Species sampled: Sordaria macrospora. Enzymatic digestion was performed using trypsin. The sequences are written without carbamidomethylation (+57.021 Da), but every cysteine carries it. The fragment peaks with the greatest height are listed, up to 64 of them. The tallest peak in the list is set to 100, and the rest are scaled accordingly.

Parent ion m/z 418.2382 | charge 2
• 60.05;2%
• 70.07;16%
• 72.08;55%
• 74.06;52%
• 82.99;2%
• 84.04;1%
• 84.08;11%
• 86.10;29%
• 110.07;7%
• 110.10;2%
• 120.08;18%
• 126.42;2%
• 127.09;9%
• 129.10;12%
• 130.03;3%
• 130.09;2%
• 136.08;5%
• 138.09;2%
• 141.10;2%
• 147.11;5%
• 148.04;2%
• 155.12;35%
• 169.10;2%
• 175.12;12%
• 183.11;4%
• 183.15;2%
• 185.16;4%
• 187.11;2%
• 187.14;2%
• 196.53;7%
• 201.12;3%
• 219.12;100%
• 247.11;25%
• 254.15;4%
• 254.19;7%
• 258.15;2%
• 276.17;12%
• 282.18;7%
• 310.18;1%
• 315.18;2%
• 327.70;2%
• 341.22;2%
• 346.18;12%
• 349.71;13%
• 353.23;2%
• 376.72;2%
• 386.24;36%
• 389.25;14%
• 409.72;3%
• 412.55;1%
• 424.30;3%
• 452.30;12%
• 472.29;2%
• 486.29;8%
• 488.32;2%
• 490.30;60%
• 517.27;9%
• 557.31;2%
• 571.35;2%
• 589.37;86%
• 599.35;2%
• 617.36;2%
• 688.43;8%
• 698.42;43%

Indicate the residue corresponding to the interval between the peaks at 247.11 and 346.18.
Gap: 99.07 | Match: valine (V) | Residue mass: 99.07

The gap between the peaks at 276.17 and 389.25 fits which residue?
That is a gap of 113.08, so it matches leucine or isoleucine (L/I) (residue mass 113.08).

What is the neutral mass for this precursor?
That works out to 834.462 Da: (m/z − 1.00728) × 2.

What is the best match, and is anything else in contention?
M(+15.99)VVTLTR (99%)

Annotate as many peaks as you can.
immonium V = 72.08, immonium T = 74.06, immonium L/I = 86.10, y(1) = 175.12, b(2)-64 = 183.11, VT internal = 201.12, a(2) = 219.12, b(2) = 247.11, y(2) = 276.17, b(3)-64 = 282.18, b(3) = 346.18, p-64^2 = 386.24, y(3) = 389.25, p-17^2 = 409.72, y(4)-18 = 472.29, y(4) = 490.30, y(5)-18 = 571.35, y(5) = 589.37, y(6) = 688.43

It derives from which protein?
Uncharacterized protein (SMACR_03336, A0A8S8ZG01), residues 150 to 156.

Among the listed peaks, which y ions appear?
y1, y2, y3, y4, y5 and y6.

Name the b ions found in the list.
b2 and b3.

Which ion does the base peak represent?
What appears at m/z 219.12 is a(2), namely the first 2 residues (MV), charge 1+, minus CO.